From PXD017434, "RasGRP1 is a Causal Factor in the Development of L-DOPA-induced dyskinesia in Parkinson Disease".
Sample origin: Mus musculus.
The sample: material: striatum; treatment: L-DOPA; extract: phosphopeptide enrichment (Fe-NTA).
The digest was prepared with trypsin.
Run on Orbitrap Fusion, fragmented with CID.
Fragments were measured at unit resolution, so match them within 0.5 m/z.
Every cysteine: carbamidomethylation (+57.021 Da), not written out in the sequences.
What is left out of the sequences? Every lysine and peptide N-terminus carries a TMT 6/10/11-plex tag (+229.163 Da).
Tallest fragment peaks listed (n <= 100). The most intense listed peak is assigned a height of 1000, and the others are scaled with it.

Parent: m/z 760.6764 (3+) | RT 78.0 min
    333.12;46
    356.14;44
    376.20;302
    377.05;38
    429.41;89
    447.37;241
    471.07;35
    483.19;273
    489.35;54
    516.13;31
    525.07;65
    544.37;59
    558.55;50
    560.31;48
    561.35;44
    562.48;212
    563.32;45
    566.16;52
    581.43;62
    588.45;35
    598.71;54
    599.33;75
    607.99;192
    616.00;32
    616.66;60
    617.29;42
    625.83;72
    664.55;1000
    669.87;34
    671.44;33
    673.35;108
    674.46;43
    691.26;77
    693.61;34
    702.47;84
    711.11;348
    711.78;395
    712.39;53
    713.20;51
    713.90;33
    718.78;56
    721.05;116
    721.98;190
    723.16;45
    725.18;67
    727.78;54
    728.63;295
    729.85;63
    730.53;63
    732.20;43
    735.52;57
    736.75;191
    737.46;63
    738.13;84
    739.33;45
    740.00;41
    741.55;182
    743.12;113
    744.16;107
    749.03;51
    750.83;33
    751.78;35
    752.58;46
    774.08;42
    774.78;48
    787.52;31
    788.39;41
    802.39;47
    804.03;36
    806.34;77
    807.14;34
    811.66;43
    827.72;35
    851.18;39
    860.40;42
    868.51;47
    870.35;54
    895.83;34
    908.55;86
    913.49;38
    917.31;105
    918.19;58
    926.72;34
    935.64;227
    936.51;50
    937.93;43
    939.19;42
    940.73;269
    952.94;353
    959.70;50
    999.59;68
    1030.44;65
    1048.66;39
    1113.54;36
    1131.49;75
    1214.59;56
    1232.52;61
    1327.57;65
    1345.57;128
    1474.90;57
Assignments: b10-H2O++ = 664.55; b15++ = 952.94; y1 = 376.20; y2 = 447.37; y6 = 935.64; y3 = 562.48; b9-H2O++ = 607.99; b10 = 1345.57; b10++ or y4-H2O = 673.35; b14++ = 917.31; y2-H2O = 429.41; b14-H2O++ = 908.55; b11++ = 738.13; b8 = 1131.49; b7 = 1030.44; b9 = 1232.52; y3-H2O = 544.37; y6 isotope = 936.51; y3 isotope = 563.32; y7 = 1048.66; y1 isotope = 377.05
Best match: ES[Phospho]SDSTNTTIEDEDAK
Conf.: weak, 55%
Not ruled out: ESSDST[Phospho]NTTIEDEDAK (very weak, 15%); ESS[Phospho]DSTNTTIEDEDAK (very weak, 15%); ESSDS[Phospho]TNTTIEDEDAK (very weak, 15%)
Taxon: Mus musculus